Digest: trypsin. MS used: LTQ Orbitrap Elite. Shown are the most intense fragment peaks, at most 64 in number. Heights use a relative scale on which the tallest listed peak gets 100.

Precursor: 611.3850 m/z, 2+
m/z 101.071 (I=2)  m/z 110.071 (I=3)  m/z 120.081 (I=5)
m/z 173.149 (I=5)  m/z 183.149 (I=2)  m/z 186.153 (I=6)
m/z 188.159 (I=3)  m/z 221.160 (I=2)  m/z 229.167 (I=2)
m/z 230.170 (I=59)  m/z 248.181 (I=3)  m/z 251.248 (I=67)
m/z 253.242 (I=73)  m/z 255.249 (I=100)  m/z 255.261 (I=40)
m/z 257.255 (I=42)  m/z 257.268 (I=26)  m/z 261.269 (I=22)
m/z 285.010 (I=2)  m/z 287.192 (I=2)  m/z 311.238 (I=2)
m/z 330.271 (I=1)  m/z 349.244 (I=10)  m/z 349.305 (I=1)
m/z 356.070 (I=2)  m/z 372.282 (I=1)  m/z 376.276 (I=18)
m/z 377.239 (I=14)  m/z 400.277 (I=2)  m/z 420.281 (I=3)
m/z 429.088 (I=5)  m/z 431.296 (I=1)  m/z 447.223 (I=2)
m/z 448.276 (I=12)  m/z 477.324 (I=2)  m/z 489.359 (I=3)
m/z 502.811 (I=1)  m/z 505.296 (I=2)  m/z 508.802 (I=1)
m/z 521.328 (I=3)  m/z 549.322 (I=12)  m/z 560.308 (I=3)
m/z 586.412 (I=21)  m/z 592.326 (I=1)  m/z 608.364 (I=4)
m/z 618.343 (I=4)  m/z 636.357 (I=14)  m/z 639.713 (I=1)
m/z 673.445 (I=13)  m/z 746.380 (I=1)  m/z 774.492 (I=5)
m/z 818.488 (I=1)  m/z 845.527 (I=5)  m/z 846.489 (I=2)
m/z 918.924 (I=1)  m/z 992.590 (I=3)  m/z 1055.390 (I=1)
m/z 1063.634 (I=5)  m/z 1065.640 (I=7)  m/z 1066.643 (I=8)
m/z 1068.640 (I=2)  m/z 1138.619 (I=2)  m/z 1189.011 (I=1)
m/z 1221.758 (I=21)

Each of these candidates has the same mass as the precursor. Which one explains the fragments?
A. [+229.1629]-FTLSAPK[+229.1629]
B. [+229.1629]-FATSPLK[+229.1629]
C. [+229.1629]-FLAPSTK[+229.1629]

Answer: B, [+229.1629]-FATSPLK[+229.1629]. Matched b and y ions stand at 4 for A, 11 for B and 5 for C.

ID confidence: firm
Fragment ions: 120.081 (imm. F) | 230.170 (tag ion) | 349.244 (a1) | 376.276 (y1) | 377.239 (b1) | 420.281 (a2) | 448.276 (b2) | 489.359 (y2) | 521.328 (a3) | 549.322 (b3) | 586.412 (y3) | 608.364 (a4) | 618.343 (b4-H2O) | 636.357 (b4) | 673.445 (y4) | 774.492 (y5) | 845.527 (y6) | 846.489 (b6) | 1221.758 (parent)